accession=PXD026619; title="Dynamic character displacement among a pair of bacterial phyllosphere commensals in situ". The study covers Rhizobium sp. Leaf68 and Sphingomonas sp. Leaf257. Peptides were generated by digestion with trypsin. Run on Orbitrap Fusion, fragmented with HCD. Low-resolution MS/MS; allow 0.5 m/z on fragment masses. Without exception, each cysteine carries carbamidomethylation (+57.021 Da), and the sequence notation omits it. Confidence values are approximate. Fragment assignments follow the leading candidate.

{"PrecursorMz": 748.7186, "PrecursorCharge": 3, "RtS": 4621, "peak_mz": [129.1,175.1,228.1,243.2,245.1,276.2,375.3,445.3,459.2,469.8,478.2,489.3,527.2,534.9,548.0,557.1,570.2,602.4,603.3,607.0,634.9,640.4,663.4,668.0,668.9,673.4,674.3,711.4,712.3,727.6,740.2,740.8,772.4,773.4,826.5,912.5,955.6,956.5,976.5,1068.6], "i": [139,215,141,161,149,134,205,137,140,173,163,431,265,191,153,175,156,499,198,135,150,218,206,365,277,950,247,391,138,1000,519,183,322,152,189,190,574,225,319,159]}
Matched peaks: [(175.1, "y1 +R"), (375.3, "y3 +TV"), (489.3, "y4 +N"), (245.1, "y4²⁺"), (602.4, "y5 +I"), (673.4, "y6 +A"), (772.4, "y7 +V"), (976.5, "y9 +GM[+15.9949]"), (527.2, "b4"), (640.4, "b5 +L"), (711.4, "b6 +A"), (826.5, "b7 +D"), (955.6, "b8 +E"), (478.2, "b8²⁺"), (1068.6, "b9 +I"), (534.9, "b9²⁺"), (634.9, "b11²⁺ +EA"), (663.4, "b12²⁺ +G"), (129.1, "a1"), (603.3, "y5 iso1"), (674.3, "y6 iso1"), (712.3, "b6 iso1"), (773.4, "y7 iso1"), (956.5, "b8 iso1")]
Candidate: RQNQLADEIEAGM[+15.9949]VAINTVR
How sure: almost certain
Other possibilities: nothing close
Theoretical neutral mass: 2243.1328 Da
Measured neutral mass: 2243.134 Da
Order not shown by the fragments: R1-Q4, E10-A11, T18-V19